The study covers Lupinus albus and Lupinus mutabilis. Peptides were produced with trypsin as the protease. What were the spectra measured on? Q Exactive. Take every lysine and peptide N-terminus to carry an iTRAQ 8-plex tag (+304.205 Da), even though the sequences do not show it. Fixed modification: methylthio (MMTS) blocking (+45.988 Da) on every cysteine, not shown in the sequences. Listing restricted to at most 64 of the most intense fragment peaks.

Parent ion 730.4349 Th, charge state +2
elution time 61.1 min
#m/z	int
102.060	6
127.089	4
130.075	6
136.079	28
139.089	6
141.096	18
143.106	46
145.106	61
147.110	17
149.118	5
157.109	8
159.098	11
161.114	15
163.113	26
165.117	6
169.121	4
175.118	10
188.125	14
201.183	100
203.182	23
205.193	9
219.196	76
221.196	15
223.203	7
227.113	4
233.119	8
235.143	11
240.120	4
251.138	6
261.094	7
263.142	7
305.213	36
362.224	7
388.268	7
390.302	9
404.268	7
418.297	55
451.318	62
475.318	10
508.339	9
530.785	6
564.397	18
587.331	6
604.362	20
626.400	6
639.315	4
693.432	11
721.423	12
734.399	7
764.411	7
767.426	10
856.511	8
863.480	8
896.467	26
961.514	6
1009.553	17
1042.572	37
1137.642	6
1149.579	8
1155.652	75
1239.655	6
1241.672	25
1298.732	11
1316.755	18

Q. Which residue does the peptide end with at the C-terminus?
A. The residue is lysine (K).

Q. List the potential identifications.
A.
#1 IGEYEIK | near certain, 99%

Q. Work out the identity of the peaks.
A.
intact tag: 305.21
a1: 390.30
b1: 418.30
y1: 451.32
b2: 475.32
y2: 564.40
b3: 604.36
precursor-H2O++: 721.42
b4: 767.43
y4: 856.51
b5: 896.47
b6: 1009.55
y6: 1042.57

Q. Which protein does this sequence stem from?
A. Histidine--tRNA ligase, cytoplasmic (Lalb_Chr16g0387641, A0A6A4P6X7, Lupinus albus), residues 575 to 581; number of other genes with the same peptide: 1.

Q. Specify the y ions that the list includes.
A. y1, y2, y4 and y6.

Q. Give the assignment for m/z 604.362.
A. The signal at m/z 604.362 is annotated b3: the first 3 residues (IGE), charge 1+.